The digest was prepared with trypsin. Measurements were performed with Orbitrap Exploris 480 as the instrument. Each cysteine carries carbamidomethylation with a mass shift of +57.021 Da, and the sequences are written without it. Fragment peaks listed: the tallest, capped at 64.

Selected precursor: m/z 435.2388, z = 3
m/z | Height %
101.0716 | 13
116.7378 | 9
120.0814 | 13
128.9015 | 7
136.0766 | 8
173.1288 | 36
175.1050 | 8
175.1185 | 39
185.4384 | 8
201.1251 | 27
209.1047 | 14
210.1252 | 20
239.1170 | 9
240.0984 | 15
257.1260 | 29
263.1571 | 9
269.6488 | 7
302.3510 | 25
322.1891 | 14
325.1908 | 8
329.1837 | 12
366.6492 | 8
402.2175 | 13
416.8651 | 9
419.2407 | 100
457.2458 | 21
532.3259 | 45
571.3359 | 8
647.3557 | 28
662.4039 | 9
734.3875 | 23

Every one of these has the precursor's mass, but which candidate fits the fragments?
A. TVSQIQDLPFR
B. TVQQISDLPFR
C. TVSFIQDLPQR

TVQQISDLPFR (B).

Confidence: confident, 99%
Fragment ions:
101.0716 immonium Q
120.0814 immonium F
173.1288 a2
175.1185 y1
201.1251 b2
210.1252 y3²⁺
257.1260 int. QQ
322.1891 y2
329.1837 b3
402.2175 y3-NH3
419.2407 y3
457.2458 b4
532.3259 y4
647.3557 y5
734.3875 y6